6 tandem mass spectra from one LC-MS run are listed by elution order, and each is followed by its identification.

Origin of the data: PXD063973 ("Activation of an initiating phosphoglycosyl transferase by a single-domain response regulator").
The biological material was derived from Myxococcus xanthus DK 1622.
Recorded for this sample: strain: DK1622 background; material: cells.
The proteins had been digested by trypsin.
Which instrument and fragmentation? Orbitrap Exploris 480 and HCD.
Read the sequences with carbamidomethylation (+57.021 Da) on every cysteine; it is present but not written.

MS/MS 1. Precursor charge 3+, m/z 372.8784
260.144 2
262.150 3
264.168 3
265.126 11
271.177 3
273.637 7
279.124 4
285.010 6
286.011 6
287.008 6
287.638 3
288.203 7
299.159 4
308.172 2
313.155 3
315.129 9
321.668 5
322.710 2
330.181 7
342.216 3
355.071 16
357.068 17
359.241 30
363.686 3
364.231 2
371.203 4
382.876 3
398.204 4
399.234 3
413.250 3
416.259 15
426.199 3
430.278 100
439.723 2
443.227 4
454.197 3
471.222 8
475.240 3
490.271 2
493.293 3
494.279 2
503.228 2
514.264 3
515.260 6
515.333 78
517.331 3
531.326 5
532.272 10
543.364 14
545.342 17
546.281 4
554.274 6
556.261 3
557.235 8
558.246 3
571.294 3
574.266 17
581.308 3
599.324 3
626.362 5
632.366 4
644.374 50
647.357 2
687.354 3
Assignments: b(2) 260.14, b(5)-NH3^2 279.12, b(5)^2 287.64, internal-DQA 315.13, y(3)-NH3 342.22, y(3) 359.24, y(4)-NH3 413.25, y(4) 430.28, internal-KDQA 443.23, y(9)^2 493.29, b(4) 503.23, y(5) 543.36, b(5)-H2O 556.26, b(5)-NH3 557.24, b(5) 574.27, b(6) 687.35
Potential peptides:
1. MKDQAIALAR, 0.95
2. MKDQAIAALR, 0.05
Calculated mass: 1115.6121 Da; Cleavages seen: 6 of 9; Species: Myxococcus xanthus

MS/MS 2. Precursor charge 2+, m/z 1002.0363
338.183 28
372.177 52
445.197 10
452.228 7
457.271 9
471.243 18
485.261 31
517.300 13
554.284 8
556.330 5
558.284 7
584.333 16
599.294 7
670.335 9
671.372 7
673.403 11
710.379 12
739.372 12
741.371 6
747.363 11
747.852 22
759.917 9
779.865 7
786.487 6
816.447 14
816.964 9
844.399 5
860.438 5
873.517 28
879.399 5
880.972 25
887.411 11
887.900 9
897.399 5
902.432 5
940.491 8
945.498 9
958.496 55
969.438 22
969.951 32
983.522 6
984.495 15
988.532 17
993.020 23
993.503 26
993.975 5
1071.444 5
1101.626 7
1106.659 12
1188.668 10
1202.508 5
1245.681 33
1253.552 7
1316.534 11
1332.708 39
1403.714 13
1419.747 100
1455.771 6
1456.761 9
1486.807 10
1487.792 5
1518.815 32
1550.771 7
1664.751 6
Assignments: b(3) 372.18, internal-EELV 471.24, b(4) 485.26, y(5) 517.30, b(5) 584.33, b(6) 671.37, y(6) 673.40, y(14)^2 710.38, y(15)^2 759.92, y(7) 786.49, y(16)^2 816.45, y(8) 873.52, y(17)^2 880.97, b(9) 902.43, y(18)^2 945.50, y(9) 988.53, precursor-H2O^2 993.02, y(10) 1101.63, y(11) 1188.67, y(12) 1245.68, y(13) 1332.71, y(14) 1419.75, y(15) 1518.82
Potential peptides:
1. IEELVSSGSIDSIRPTATK, 0.99
Calculated mass: 2002.0582 Da; Cleavages seen: 14 of 18; Species: Myxococcus xanthus
Probable co-eluting peptide: SGVAHFAAENEQAAIVMTR [z=2] - b(5) 452.23, b(6) 599.29, b(7) 670.34, b(8) 741.37, y(14) 1550.77

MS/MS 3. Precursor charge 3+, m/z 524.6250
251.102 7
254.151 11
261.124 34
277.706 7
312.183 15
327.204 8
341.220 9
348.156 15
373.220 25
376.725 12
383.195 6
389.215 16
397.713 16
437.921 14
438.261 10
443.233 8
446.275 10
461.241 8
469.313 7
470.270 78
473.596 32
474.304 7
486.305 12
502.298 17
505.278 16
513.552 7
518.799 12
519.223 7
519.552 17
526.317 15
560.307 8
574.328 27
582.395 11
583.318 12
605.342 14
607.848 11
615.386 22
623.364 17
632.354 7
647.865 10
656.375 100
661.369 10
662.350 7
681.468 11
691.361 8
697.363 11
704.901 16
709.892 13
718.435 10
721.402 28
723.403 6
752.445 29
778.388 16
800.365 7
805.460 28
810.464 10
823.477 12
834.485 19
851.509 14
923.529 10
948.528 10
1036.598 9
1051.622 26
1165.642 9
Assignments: b(2) 261.12, internal-LIN 341.22, internal-PYS 348.16, y(6)^2 376.73, y(3) 389.22, y(11)^3 437.92, internal-PYSL 461.24, y(12)^3 470.27, y(4) 502.30, y(9)^2 526.32, internal-PYSLV 560.31, b(10)-H2O^2 583.32, y(10)^2 607.85, y(5) 615.39, y(11)-NH3^2 647.87, y(11)^2 656.38, internal-PYSLVH 697.36, y(12)^2 704.90, y(6) 752.45, y(7)-NH3 834.49, y(7) 851.51, y(9) 1051.62, b(10)-H2O 1165.64
Potential peptides:
1. YPPYSLVHLINQK, 0.99
Calculated mass: 1570.8508 Da; Cleavages seen: 9 of 12; Species: Myxococcus xanthus
Probable co-eluting peptide: LKNLLVPGVEGGVTVHIPTR [z=4] - y(3) 373.22, b(4) 469.31, y(4) 486.31, b(5) 582.40, y(5) 623.36, b(6) 681.47, y(7) 823.48, y(10) 1036.60

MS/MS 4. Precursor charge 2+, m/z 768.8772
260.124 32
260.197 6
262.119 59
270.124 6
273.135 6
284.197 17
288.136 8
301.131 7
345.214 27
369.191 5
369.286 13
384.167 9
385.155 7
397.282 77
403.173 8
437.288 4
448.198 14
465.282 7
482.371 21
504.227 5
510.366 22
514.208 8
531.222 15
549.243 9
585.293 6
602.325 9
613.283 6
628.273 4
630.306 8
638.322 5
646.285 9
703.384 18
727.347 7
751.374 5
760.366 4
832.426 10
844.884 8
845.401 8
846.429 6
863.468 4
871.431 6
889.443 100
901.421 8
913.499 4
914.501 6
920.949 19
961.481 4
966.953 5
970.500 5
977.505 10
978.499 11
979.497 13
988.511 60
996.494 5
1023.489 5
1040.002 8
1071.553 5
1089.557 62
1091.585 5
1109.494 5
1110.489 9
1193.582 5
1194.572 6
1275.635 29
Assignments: b(2) 262.12, internal-WT-H2O 270.12, internal-NW-CO 273.14, internal-WT 288.14, internal-NW 301.13, y(3) 345.21, b(3) 448.20, b(4) 549.24, y(5) 602.33, b(5)-H2O 630.31, y(11)^2 638.32, y(6) 703.38, precursor-NH3^2 760.37, y(7) 832.43, y(8)-H2O 871.43, y(8) 889.44, y(9)-H2O 970.50, y(9) 988.51, y(10)-H2O 1071.55, y(10) 1089.56, y(11) 1275.64
Potential peptides:
1. FNWTVGETAWTPK, 0.99
Calculated mass: 1535.7409 Da; Cleavages seen: 8 of 12; Species: Myxococcus xanthus

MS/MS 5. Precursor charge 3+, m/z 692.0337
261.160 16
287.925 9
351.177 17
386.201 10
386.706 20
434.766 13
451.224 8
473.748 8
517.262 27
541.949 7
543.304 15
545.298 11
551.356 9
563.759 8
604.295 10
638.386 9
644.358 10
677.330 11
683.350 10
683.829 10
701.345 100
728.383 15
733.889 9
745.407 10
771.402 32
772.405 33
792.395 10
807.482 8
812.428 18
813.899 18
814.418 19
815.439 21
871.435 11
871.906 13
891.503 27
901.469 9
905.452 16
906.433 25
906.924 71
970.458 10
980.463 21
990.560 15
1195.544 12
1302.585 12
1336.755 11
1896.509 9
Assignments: y(7)^2 351.18, y(5) 517.26, b(6) 551.36, y(6) 604.30, y(7) 701.35
Potential peptides:
1. AAPVVLGTAVSYMLPSPDGTK, 0.90
Calculated mass: 2073.0816 Da; Cleavages seen: 4 of 20; Species: Myxococcus xanthus

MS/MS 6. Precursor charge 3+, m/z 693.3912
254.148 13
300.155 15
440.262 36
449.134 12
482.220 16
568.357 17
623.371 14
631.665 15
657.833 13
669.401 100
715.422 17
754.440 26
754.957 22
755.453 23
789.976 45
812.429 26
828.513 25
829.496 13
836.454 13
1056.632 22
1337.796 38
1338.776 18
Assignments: b(3) 300.16, y(4) 440.26, b(5)-H2O 482.22, y(5) 568.36, y(12)^2 669.40, y(6) 715.42, y(15)^2 789.98, y(7) 828.51, y(9) 1056.63, y(12) 1337.80
Potential peptides:
1. EGLEAAGLPAIEVLFKPPAR, 0.90
Calculated mass: 2077.1572 Da; Cleavages seen: 8 of 19; Species: Myxococcus xanthus